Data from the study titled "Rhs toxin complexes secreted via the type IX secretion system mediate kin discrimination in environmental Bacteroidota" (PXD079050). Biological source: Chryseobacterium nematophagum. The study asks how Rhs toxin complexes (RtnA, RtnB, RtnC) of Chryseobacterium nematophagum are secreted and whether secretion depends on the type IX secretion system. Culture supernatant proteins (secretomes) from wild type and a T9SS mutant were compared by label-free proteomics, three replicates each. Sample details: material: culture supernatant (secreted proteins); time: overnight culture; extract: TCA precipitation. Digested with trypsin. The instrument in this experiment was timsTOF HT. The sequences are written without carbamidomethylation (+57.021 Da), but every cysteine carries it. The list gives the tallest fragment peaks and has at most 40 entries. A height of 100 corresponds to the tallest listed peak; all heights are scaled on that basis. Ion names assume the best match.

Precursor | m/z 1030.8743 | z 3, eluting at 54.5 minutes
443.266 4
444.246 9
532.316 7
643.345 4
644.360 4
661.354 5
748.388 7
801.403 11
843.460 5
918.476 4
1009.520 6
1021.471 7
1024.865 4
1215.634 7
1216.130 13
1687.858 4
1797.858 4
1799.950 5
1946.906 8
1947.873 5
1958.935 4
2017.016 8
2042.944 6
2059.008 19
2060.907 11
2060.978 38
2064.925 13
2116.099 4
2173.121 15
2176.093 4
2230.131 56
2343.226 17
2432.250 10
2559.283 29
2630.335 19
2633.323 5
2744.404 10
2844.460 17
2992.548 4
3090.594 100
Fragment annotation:
444.246  y4
644.360  y6
1687.858  y16
2017.016  y19
2116.099  y20
2173.121  y21
2230.131  y22
2343.226  y23
1215.634  y24 2+
2559.283  y25
2630.335  y26
2844.460  y28
532.316  b5
661.354  b6
748.388  b7
2744.404  b27
443.266  b4-H2O
643.345  b6-H2O
843.460  b8-H2O
1024.865  p-H2O 3+
3090.594  p
1216.130  y24 2+ 13C
Sequence: VFTLAESLGGVESLANHPALMTHASIPAEK
Conf.: 90%
Mods: none; Elemental formula: C137H220N36O43S; Monoisotopic mass: 3089.5856 Da; Explained intensity: 68%